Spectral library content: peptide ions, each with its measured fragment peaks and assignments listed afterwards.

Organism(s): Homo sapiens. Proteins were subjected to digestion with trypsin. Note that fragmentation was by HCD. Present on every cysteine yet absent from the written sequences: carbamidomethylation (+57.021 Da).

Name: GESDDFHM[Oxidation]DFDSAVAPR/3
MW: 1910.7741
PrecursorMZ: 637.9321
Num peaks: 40
141.066 39
159.077 59 a2
159.092 11
165.103 23
175.119 16 y1
187.072 42 b2
201.124 9
217.134 11
255.146 18 y2-NH3
259.108 11
262.151 22
272.173 23 y2
276.135 25
343.209 47 y3
442.278 64 y4
500.725 24
513.317 27 y5
539.819 10
540.320 11
543.773 12
574.226 11
579.780 11
599.290 13 y11-CH4SO²⁺
600.350 53 y6
602.225 14
627.275 14
631.288 16 y11²⁺
704.826 9 y12²⁺
715.376 38 y7
756.312 17
777.407 12
831.362 29 y15-CH4SO²⁺
862.447 14 y8
863.357 31 y15²⁺
864.387 11
902.496 10
977.475 20 y9
1000.440 100
1060.506 22 y10-CH4SO
1124.511 11 y10
Confidence in the match: very high

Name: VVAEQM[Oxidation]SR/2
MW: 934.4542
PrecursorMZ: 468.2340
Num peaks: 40
143.119 3 internal VA-CO
171.114 3 internal VA
171.150 91 a2
173.092 3 internal AE-CO
175.120 3 y1
199.145 36 b2
201.087 5 internal AE
262.151 3 y2
270.182 5 b3
316.129 1
324.643 2 y5-H2O²⁺
329.147 1 internal AEQ
333.648 3 y5²⁺
369.168 2 y6²⁺
409.188 4 y3
418.701 5 y7²⁺
473.247 5 y4-CH4SO
520.217 1 y4-NH3
537.246 14 y4
602.293 8 y5-CH4SO
646.305 4
648.281 2 y5-H2O
648.660 1
657.324 1
666.289 20 y5
673.328 65 y6-CH4SO
716.678 2
719.313 3 y6-H2O
720.299 2 y6-NH3
721.132 1
722.718 1
737.327 100 y6
748.223 2
772.394 8 y7-CH4SO
799.221 2
836.396 16 y7
845.568 1
846.376 2
870.818 1
878.493 2
Confidence in the match: very high